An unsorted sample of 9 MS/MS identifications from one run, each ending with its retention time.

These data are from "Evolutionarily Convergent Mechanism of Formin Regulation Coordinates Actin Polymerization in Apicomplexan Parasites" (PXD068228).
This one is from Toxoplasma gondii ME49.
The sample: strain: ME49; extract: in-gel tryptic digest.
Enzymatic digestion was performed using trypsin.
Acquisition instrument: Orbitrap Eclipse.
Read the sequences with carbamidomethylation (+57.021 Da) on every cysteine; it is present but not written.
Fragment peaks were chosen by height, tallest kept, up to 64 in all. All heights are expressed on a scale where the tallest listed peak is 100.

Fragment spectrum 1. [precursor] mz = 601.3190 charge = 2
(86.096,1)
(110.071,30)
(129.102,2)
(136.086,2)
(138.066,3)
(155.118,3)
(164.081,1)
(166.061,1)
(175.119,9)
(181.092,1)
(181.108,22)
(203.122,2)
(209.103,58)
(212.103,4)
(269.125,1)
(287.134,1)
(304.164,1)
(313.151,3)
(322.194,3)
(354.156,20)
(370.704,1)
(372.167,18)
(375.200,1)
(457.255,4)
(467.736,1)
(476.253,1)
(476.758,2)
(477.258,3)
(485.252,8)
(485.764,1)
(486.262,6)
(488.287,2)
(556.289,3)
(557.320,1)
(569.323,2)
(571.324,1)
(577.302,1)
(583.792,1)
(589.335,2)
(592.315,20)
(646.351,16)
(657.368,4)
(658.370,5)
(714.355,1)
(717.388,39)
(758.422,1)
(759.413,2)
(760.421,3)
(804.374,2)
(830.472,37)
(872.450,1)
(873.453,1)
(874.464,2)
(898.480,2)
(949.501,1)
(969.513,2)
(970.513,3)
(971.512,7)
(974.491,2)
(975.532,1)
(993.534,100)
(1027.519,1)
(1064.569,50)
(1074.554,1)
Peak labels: y1 +R = 175.12, y2 +E = 304.16, y3 +A = 375.20, y4 +L = 488.29, y5 +T = 589.34, y6 +G = 646.35, y7 +A = 717.39, y8 +I = 830.47, y9 +Y = 993.53, y10 +A = 1064.57, b2 +HA = 209.10, b3 +Y = 372.17, b4 +I = 485.25, b5 +A = 556.29, b7 +GT = 714.36, b9 +LA = 898.48, b10 +E = 1027.52, y2-17 = 287.13, y5-18 = 571.32, y9-18 = 975.53, b3-18 = 354.16, a2 = 181.11, a4 = 457.26, precursor-18(2+) = 592.32, immonium L/I = 86.10, immonium H = 110.07
Rank 1: HAYIAGTLAER
Estimated probability: 0.99
tR = 26.9 min

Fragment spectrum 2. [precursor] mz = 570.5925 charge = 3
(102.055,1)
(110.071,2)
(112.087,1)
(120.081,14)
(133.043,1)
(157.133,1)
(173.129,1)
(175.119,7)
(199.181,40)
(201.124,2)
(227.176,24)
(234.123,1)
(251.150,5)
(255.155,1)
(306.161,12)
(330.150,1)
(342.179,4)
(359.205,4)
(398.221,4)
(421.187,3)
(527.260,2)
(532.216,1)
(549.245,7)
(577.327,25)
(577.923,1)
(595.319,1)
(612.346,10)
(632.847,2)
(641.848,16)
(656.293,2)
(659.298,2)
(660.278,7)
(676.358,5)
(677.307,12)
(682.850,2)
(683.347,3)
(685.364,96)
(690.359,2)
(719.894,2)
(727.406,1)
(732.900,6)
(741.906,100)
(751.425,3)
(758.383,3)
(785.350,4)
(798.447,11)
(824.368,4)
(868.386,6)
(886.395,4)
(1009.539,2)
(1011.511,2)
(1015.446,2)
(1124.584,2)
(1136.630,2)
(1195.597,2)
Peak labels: y1 +R = 175.12, y2 +M = 306.16, y3 +D = 421.19, y4 +Q = 549.25, y5 +Q = 677.31, y6 +F = 824.37, b2 +LH = 251.15, b3 +F = 398.22, b4 +E = 527.26, b5 +E = 656.29, b6 +E = 785.35, b7 +T = 886.40, y4-17 = 532.22, y5-18 = 659.30, y5-17 = 660.28, y5-18(2+) = 330.15, b7-18 = 868.39, b8-18 = 1015.45, immonium E = 102.06, immonium H = 110.07, immonium R-17 = 112.09, immonium F = 120.08
Rank 1: LHFEEETFQQDMR
Estimated probability: 0.99
tR = 57.8 min

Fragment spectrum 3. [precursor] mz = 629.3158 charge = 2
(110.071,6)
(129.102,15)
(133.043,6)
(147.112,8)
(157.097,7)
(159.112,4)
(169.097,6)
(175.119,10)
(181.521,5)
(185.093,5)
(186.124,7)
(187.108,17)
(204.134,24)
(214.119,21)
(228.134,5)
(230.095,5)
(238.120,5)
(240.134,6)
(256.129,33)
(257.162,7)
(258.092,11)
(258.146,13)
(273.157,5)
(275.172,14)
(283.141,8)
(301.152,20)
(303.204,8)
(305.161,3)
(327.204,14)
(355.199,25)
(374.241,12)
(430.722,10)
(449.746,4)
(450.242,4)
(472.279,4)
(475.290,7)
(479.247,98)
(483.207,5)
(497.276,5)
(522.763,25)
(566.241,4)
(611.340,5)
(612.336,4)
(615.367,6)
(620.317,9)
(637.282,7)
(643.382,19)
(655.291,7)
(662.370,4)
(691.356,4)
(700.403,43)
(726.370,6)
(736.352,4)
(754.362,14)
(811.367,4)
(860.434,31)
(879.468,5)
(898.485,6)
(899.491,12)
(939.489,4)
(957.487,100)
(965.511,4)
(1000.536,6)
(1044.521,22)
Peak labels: y1 +K = 147.11, y2 +G = 204.13, y3 +V = 303.20, y4 +A = 374.24, y5 +T = 475.29, y7 +PA = 643.38, y8 +G = 700.40, y9 +C = 860.43, y9(2+) = 430.72, y10 +P = 957.49, y10(2+) = 479.25, y11 +S = 1044.52, y11(2+) = 522.76, b3 +GGV = 214.12, b4 +S = 301.15, y1-18 = 129.10, y2-17 = 187.11, b4-18 = 283.14, a3 = 186.12, a4 = 273.16, precursor-18(2+) = 620.32, internal GV = 157.10, internal PA = 169.10, internal SP = 185.09, internal AVG = 228.13, internal PC-28 = 230.10, internal PC = 258.09, internal PCGPA = 483.21, internal PATAVG = 497.28, immonium C(cam) = 133.04
Rank 1: GGVSPCGPATAVGK
Estimated probability: 0.99
tR = 25.1 min

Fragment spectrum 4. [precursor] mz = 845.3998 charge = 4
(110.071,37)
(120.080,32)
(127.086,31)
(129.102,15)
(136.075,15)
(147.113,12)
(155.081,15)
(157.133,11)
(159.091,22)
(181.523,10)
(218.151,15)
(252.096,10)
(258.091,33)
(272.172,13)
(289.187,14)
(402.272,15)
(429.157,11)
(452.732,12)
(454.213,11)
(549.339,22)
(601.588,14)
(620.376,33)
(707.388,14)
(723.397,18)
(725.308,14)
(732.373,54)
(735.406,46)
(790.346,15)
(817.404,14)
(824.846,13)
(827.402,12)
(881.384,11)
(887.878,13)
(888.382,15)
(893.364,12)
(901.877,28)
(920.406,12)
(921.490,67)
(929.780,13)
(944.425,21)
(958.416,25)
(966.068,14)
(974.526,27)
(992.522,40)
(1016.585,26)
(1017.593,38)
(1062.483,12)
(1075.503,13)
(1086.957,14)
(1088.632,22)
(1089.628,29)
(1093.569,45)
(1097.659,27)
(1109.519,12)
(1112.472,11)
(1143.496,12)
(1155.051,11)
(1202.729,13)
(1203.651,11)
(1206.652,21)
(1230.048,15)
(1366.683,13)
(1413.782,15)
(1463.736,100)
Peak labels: y1 +K = 147.11, y2 +A = 218.15, y3 +A = 289.19, y4 +L = 402.27, y5 +F = 549.34, y6 +A = 620.38, y7 +D = 735.41, y8 +W = 921.49, y9 +A = 992.52, y10 +T = 1093.57, y11 +L = 1206.65, y12 +C = 1366.68, y13 +P = 1463.74, y13(2+) = 732.37, y20(2+) = 1155.05, y24(3+) = 929.78, y27(3+) +NCY = 1075.50, b2 +GP = 155.08, b4 +NC = 429.16, b15(2+) = 901.88, b15(3+) = 601.59, b16(2+) +L = 958.42, b18(2+) +PC = 1086.96, b19(2+) +L = 1143.50, b23(3+) = 920.41, y1-18 = 129.10, y8-17(2+) = 452.73, b3-17 = 252.10, b15-17(2+) = 893.36, a2 = 127.09, internal PC = 258.09, immonium H = 110.07, immonium F = 120.08, immonium Y = 136.08, immonium W = 159.09
Rank 1: GPNCYVIEHGSQYCHLPCLTAWDAFLAAK
Estimated probability: 0.90
tR = 96.1 min

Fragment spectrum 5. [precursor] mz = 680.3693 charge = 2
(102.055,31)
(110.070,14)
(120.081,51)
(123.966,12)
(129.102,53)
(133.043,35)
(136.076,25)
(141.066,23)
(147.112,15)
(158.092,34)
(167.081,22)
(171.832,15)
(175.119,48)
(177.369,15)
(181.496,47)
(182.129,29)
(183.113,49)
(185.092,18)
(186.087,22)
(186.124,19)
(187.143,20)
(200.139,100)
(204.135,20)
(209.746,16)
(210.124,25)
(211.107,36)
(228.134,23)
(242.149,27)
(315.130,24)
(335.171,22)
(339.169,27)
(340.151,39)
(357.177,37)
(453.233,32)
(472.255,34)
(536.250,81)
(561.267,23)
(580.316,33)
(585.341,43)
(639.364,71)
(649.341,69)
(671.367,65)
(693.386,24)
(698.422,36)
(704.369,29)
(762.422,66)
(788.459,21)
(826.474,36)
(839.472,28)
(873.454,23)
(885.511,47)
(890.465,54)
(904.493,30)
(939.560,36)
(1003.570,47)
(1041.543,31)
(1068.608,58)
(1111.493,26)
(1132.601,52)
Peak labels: y1 +K = 147.11, y5 = 536.25, y6 +L = 649.34, y7 +L = 762.42, y8 +Q = 890.47, y9 +L = 1003.57, y10 +E = 1132.60, b2 +QV = 228.13, b3 +E = 357.18, y1-18 = 129.10, y5-64 = 472.26, y7-64 = 698.42, y8-64 = 826.47, y8-17 = 873.45, y9-64 = 939.56, y10-64 = 1068.61, b2-18 = 210.12, b2-17 = 211.11, b3-18 = 339.17, b3-17 = 340.15, b4-17 = 453.23, b5-18 = 580.32, b6-18 = 693.39, a2 = 200.14, precursor-18(2+) = 671.37, internal NA-28 = 158.09, internal NA = 186.09, internal LQ = 242.15, immonium E = 102.06
Rank 1: QVELQLLGNAM(+15.99)K
Estimated probability: 0.99
tR = 77.7 min

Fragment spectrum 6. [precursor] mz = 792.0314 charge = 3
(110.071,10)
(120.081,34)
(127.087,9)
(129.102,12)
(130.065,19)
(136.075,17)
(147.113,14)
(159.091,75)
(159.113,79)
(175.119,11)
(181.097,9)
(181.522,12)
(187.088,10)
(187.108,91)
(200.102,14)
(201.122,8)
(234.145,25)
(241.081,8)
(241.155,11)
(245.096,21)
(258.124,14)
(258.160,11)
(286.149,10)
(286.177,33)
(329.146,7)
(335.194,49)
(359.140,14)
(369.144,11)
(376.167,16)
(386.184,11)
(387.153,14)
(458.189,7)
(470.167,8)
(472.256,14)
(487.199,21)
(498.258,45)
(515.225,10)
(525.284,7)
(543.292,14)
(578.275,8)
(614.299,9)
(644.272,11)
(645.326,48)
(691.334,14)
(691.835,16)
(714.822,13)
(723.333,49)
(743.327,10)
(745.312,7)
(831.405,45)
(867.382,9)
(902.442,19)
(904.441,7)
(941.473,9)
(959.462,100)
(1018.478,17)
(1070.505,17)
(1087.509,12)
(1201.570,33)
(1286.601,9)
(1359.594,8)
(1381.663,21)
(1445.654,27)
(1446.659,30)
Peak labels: y1 +K = 147.11, y2 +S = 234.15, y3 +T = 335.19, y4 +Y = 498.26, y5 +F = 645.33, y6 +W = 831.41, y7 +A = 902.44, y8 +G = 959.46, y9 +Q = 1087.51, y10 +N = 1201.57, y12 +PM(+15.99) = 1445.65, y12(2+) = 723.33, b2 +SV = 187.11, b3 +V = 286.18, b4 +W = 472.26, b5 +A = 543.29, y1-18 = 129.10, y9-17 = 1070.51, y12-64 = 1381.66, y12-64(2+) = 691.33, y12-17(2+) = 714.82, b5-18 = 525.28, a2 = 159.11, internal AQ = 200.10, internal PM(+15.99) = 245.10, internal WA = 258.12, internal AQE = 329.15, internal PM(+15.99)N = 359.14, internal QEE-18 = 369.14, internal WAQ = 386.18, internal QEE = 387.15, internal AQEE = 458.19, internal PM(+15.99)NQ = 487.20, internal WAQE = 515.23, immonium F = 120.08, immonium Y = 136.08, immonium W = 159.09, y12-64(2+)+i = 691.84, y12+i = 1446.66
Rank 1: SVVWAQEEPM(+15.99)NQGAWFYTSK
Estimated probability: 0.99
tR = 83.5 min

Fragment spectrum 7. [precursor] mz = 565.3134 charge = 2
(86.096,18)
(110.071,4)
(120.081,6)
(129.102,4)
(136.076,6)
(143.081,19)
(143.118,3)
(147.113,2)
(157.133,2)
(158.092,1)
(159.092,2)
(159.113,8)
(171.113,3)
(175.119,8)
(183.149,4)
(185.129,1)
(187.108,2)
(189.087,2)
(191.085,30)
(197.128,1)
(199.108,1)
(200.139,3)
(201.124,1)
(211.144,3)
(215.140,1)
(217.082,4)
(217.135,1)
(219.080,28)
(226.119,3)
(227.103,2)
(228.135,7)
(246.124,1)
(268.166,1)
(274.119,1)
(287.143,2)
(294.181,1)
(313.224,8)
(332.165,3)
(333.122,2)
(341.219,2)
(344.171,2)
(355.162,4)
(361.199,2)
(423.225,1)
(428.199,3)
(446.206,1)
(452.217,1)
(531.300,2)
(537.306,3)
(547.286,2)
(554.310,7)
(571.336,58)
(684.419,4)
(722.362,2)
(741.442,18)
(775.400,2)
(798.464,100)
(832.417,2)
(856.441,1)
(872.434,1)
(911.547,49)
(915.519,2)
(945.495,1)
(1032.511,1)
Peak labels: y1 +R = 175.12, y2 +W = 361.20, y4 +PL = 571.34, y5 +I = 684.42, y6 +G = 741.44, y7 +G = 798.46, y8 +I = 911.55, b2 +SM = 219.08, b3 +I = 332.17, b5 +GG = 446.21, y1-17 = 158.09, y2-17 = 344.17, y4-17 = 554.31, b5-18 = 428.20, a2 = 191.09, internal IG-28 = 143.12, internal IG = 171.11, internal IP-28 = 183.15, internal IP = 211.14, internal IGG = 228.14, internal GIP = 268.17, internal IGGI = 341.22, immonium L/I = 86.10, immonium W = 159.09
Rank 1: SMIGGIPLWR
Estimated probability: 0.99
tR = 86.5 min

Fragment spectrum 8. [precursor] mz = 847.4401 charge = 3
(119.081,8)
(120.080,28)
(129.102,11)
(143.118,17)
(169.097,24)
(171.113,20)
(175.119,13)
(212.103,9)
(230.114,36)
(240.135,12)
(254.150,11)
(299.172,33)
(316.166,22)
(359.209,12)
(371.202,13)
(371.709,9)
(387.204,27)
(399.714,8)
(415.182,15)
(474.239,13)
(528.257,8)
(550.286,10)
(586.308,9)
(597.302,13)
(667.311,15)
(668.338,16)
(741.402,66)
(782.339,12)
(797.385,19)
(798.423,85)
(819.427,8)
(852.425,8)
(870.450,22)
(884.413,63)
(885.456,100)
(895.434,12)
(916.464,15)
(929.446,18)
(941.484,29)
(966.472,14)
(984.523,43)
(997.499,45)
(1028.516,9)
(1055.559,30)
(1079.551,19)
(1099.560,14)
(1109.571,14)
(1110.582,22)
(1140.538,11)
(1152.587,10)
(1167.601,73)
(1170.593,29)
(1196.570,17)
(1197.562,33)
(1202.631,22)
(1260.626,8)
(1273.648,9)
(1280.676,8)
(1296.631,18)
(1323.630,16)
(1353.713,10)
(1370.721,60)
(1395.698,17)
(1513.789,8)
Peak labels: y1 +R = 175.12, y4 +NAN = 474.24, y7 +PGL = 741.40, y7(2+) = 371.20, y8 +G = 798.42, y8(2+) = 399.71, y9 +S = 885.46, y10 +V = 984.52, y11 +A = 1055.56, y12 +F = 1202.63, y14 +PA = 1370.72, b2 +TQ = 230.11, b7 = 597.30, b8 +A = 668.34, b11 +FGG = 929.45, b12 +V = 1028.52, b13 +A = 1099.56, b14 +A = 1170.59, b2-18 = 212.10, b14-18 = 1152.59, a3 = 299.17, internal VA-28 = 143.12, internal PA = 169.10, internal VA = 171.11, internal PAA = 240.14, internal PAF = 316.17, internal APAF = 387.20, immonium F = 120.08
Rank 1: TQPAAGAAFGGVAAPAFAVSGPGLNANR
Estimated probability: 0.99
tR = 86.9 min

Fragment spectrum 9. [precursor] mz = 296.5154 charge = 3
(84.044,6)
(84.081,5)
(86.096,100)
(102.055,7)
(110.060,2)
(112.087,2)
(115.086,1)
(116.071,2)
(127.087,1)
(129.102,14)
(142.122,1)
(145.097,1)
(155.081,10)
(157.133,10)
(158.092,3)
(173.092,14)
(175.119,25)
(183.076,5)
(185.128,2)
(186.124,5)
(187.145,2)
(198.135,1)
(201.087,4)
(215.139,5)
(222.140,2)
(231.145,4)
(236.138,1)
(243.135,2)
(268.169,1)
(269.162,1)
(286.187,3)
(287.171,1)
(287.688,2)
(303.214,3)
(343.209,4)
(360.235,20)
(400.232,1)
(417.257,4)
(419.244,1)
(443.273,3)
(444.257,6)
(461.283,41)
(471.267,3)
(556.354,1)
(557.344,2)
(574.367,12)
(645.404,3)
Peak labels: y1 +R = 175.12, y2 +K = 303.21, y3 +G = 360.24, y4 +T = 461.28, y4(2+) = 231.15, y5 +L = 574.37, y5(2+) = 287.69, y6 +A = 645.40, b2 +IE = 243.14, y1-17 = 158.09, y2-17 = 286.19, y3-17 = 343.21, y4-18 = 443.27, y4-17 = 444.26, y4-18(2+) = 222.14, y5-18 = 556.35, y5-17 = 557.34, a2 = 215.14, internal AL-28 = 157.13, internal EA-28 = 173.09, internal EA-18 = 183.08, internal AL = 185.13, internal GK = 186.12, internal EA = 201.09, internal TGK-18 = 269.16, internal TGK = 287.17, immonium E-18 = 84.04, immonium K-17 = 84.08, immonium L/I = 86.10, immonium E = 102.06, immonium R-17 = 112.09
Rank 1: IEALTGKR
Estimated probability: 0.99
tR = 14.2 min